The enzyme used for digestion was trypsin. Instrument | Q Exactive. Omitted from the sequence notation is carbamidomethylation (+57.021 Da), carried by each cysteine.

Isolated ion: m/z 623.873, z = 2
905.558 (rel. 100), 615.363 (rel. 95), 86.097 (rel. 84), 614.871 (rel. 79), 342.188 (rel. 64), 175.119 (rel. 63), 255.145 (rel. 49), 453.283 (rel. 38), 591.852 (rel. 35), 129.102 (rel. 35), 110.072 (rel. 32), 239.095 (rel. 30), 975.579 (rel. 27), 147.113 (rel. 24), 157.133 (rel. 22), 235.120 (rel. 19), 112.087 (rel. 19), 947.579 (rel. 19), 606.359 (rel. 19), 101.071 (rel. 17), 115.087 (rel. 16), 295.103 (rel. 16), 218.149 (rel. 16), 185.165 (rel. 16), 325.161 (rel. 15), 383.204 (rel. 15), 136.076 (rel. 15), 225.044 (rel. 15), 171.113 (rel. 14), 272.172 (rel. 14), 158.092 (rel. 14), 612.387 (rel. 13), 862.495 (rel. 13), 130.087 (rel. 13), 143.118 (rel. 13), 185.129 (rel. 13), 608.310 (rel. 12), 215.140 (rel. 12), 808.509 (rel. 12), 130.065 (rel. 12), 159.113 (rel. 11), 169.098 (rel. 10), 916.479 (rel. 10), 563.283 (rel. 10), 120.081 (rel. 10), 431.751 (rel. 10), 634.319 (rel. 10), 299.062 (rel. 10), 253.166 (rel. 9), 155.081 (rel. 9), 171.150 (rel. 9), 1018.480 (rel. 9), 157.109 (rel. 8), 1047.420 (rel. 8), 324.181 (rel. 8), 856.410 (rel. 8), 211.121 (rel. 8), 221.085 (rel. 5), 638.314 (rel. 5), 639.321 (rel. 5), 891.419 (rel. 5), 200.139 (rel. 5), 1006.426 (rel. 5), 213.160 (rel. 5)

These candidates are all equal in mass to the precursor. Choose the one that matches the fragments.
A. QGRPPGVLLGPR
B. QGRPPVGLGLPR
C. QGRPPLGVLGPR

Choose B, QGRPPVGLGLPR. Tally of matched b and y ions: 7 for A, 10 for B and 7 for C.

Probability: 99%
Labelled peaks: 175.119 (y1); 272.172 (y2); 612.387 (y6); 808.509 (y8); 905.558 (y9); 453.283 (y9++); 342.188 (b3); 862.495 (b9); 431.751 (b9++); 975.579 (b10); 157.109 (y1-H2O); 255.145 (y2-NH3); 324.181 (b3-H2O); 325.161 (b3-NH3); 101.071 (a1); 158.092 (a2); 947.579 (a10); 614.871 (precursor-H2O++); 615.363 (precursor-NH3++); 143.118 (int GL-CO); 171.113 (int GL); 86.097 (L/I immonium); 112.087 (R-NH3 immonium)